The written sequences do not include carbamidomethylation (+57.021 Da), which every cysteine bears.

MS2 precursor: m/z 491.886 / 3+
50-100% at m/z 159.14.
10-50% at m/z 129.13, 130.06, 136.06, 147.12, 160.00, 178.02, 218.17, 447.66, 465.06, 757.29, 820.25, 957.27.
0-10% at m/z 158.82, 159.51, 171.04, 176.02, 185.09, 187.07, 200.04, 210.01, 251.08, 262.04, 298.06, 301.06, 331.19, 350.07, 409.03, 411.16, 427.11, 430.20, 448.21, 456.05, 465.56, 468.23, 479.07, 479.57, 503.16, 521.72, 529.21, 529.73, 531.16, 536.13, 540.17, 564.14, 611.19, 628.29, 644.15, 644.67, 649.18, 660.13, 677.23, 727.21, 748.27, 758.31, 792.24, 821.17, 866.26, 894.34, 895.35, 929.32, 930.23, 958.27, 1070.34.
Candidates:
1) SVDDYHECHLAK | confident, 99%
PTMs: only the fixed ones | Share of listed intensity explained: 47% | Bond coverage: 9 of 11 | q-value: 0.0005 | Neutral mass: 1472.636 Da | Order taken from the database: S1-V2
Annotated peaks:
ion	m/z
y1-H2O	129.13
imm(Y)	136.06
y1	147.12
a2	159.14
b2	187.07
y2	218.17
y3	331.19
y7²⁺	447.66
y4	468.23
y8²⁺	529.21
y5	628.29
y10²⁺	644.15
y6	757.29
y6 13C	758.31
y7	894.34
y7 13C	895.35

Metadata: Proteins were proteolysed with trypsin. Tandem mass spectra were obtained by HCD. The fragment scans are low resolution (about ±0.5 m/z).